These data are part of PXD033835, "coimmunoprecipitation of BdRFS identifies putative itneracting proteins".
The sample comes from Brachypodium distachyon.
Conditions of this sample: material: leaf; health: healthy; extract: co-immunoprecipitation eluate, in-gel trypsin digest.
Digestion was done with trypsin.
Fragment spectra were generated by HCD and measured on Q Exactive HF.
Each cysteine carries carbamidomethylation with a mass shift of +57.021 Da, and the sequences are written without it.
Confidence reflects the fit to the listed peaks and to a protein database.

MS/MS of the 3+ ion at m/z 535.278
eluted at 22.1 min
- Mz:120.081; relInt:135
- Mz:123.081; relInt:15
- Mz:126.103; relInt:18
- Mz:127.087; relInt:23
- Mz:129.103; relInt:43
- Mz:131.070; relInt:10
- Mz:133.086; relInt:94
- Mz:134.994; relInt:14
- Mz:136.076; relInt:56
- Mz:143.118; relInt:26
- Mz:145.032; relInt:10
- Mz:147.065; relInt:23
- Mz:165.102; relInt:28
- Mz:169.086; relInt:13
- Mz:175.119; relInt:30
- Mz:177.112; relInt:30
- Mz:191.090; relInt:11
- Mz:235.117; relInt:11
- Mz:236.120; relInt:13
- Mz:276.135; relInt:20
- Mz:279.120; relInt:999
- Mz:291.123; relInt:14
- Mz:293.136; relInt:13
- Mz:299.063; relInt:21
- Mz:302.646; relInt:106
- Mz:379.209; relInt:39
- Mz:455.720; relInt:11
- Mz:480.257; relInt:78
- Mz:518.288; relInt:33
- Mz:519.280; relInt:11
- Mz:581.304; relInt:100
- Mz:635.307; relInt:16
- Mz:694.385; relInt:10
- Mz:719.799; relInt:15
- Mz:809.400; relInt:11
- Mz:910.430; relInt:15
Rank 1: FQKLYDDLTTGFR
Certainty: 99%
Mods: none | Elemental formula: C74H110N18O22 | Explained intensity: 23% | Backbone bonds with an ion: 6 of 12 | Observed mass: 1602.812 Da
Peak annotations: 120.081: immonium F; 581.304: y5; 480.257: y4; 136.076: immonium Y; 379.209: y3; 175.119: y1; 276.135: b2; 910.430: b7; 455.720: b7(2+); 694.385: y6